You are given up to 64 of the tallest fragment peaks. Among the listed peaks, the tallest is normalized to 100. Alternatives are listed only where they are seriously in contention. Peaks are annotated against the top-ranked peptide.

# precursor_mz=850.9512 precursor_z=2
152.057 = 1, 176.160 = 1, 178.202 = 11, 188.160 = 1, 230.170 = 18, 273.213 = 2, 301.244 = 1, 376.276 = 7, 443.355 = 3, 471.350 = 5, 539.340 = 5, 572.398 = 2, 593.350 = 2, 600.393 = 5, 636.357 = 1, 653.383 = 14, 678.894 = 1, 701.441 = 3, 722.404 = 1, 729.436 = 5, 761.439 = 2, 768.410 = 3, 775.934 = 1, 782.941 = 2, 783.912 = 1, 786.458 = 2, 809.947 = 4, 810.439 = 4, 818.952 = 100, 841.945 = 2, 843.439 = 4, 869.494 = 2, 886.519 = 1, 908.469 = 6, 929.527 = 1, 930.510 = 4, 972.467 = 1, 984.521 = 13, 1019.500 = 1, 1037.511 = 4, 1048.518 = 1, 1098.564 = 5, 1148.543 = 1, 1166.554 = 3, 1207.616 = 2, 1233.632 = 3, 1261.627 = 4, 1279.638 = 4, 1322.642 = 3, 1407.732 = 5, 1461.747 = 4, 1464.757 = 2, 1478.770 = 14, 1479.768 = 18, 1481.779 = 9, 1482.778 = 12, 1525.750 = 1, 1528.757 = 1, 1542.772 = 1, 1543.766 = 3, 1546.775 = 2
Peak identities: y1 +K[TMT6plex] at 376.28, y2 +Y at 539.34, y3 +N at 653.38, y4 +D at 768.41, y6 +GM[Oxidation] at 972.47, b2 +K[TMT6plex]L at 471.35, b3 +E at 600.39, b4 +E at 729.44, b5 +G at 786.46, b7 +M[Oxidation]D at 1048.52, y3-NH3 at 636.36, y6-CH4SO at 908.47, y7-CH4SO at 1037.51, y8-CH4SO at 1166.55, y9-CH4SO at 1279.64, b6-CH4SO at 869.49, b7-CH4SO at 984.52, b8-CH4SO at 1098.56, b9-CH4SO at 1261.63, a2 at 443.36, a3 at 572.40, a4 at 701.44, p-CH4SO 2+ at 818.95, p-H2O 2+ at 841.95, whole tag at 230.17
Proposed peptide: K[TMT6plex]LEEGM[Oxidation]DNYK[TMT6plex] - 0.80; [TMT6plex]-KLEEGM[Oxidation]DNYK[TMT6plex] - 0.15
Too few site-determining ions to place the modification firmly.
Source protein: Glutathione S-transferase omega-1 (Gsto1, O09131) | Measured neutral mass: 1699.888 Da

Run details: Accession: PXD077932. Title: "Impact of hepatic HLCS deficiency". Source species: Mus musculus. Experimental condition: run type: fraction series; material: liver; genotype: Hlcs floxed; time: 24 h fasted; tmt mix: eGFP-injected control and iCre-injected Hlcs liver knockout; fraction: 19. The proteins were cleaved with trypsin. Instrument used: Orbitrap Fusion Lumos. Fragmentation used: HCD.